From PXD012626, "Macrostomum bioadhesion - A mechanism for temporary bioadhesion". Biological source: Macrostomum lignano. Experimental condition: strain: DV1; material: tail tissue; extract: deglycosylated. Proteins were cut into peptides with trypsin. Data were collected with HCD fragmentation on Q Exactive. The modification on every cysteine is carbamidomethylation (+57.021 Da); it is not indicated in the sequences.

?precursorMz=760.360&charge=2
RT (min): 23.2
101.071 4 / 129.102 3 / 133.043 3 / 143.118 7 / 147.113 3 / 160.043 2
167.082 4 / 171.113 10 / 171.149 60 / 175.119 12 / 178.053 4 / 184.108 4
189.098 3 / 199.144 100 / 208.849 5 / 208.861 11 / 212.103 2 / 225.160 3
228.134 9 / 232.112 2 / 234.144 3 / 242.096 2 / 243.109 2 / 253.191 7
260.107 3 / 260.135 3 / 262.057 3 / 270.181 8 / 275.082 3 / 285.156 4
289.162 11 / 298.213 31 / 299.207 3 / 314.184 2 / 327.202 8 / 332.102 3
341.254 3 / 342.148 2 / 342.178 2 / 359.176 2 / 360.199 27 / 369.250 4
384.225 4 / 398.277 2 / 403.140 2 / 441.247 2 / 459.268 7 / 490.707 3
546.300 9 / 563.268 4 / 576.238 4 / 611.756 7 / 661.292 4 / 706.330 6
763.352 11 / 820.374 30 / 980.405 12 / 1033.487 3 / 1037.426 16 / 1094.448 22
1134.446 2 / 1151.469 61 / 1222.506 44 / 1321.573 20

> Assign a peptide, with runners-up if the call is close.
VVVAGGGCGGCSVANR
ID confidence: 0.99

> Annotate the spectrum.
175.12  y1
289.16  y2
360.20  y3
459.27  y4
546.30  y5
706.33  y6
763.35  y7
820.37  y8
980.41  y9
490.71  y9 2+
1037.43  y10
1094.45  y11
1151.47  y12
576.24  y12 2+
1222.51  y13
611.76  y13 2+
1321.57  y14
661.29  y14 2+
199.14  b2
298.21  b3
369.25  b4
1134.45  y12-NH3
171.15  a2
341.25  a4
143.12  internal VA-CO
171.11  internal VA
228.13  internal VAG
243.11  internal AGGG
270.18  internal VVA
275.08  internal GGC
285.16  internal VAN
327.20  internal VVAG
332.10  internal GGGC
133.04  imm C(cam)

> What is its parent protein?
Uncharacterized protein (BOX15_Mlig023963g1, A0A267FI94), residues 25 to 40.

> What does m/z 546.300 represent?
The peak at m/z 546.300 is assigned to y5, which represents the last 5 residues (SVANR), charge 1+.

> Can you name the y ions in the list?
y1, y2, y3, y4, y5, y6, y7, y8, y9, y10, y11, y12, y13 and y14.